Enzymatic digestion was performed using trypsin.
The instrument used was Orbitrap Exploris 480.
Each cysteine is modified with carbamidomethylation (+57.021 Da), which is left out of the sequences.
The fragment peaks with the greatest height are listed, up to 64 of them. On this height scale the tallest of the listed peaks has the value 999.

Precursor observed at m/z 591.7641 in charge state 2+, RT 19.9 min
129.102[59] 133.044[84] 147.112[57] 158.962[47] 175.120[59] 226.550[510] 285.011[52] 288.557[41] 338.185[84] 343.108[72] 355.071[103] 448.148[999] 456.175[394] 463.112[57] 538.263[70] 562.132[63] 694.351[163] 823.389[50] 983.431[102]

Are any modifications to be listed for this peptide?
No.

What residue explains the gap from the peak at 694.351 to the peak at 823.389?
The residue matching the gap of 129.038 is glutamate (E), residue mass 129.043.

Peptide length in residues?
10 amino acid residues.

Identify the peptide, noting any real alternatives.
QACEGVAEYR (prob. 99%)

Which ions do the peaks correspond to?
{"imm C(cam)": 133.044, "y1": 175.120, "y2": 338.185, "b3-NH3": 343.108, "y4": 538.263, "y6": 694.351, "y7": 823.389, "y8": 983.431}

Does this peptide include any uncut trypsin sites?
No site was missed.

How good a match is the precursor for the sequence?
The theoretical m/z is 591.7640, which gives an error of +0.1 ppm.

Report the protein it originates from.
V-type proton ATPase subunit (DAEQUDRAFT_661587, A0A165TR12, Daedalea quercina), residues 263 to 272; it is shared, with other genes numbering 1.